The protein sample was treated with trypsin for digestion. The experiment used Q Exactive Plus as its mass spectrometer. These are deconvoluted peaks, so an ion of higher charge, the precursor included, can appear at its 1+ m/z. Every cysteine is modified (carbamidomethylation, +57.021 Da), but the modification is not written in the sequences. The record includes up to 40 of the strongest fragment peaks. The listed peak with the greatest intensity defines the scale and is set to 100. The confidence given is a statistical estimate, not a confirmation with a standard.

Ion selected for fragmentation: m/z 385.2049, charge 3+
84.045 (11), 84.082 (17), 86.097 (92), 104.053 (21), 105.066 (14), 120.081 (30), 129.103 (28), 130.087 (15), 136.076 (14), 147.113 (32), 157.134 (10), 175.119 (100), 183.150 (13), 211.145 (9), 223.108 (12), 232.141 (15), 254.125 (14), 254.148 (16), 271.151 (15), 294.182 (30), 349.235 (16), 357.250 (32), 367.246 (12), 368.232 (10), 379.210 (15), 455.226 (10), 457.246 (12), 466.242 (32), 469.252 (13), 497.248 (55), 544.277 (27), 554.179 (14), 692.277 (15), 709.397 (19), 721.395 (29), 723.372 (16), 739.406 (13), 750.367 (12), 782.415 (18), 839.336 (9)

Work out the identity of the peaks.
147.113 [y1] | 294.182 [y2] | 457.246 [y3] | 544.277 [y4] | 271.151 [b2] | 497.248 [b4] | 129.103 [y1-H2O] | 130.087 [y1-NH3] | 254.125 [b2-NH3] | 469.252 [a4] | 84.045 [imm. E-H2O] | 84.082 [imm. K-NH3] | 86.097 [imm. L/I] | 120.081 [imm. F] | 136.076 [imm. Y]

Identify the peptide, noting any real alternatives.
NRPELSYFK
Probability: 99%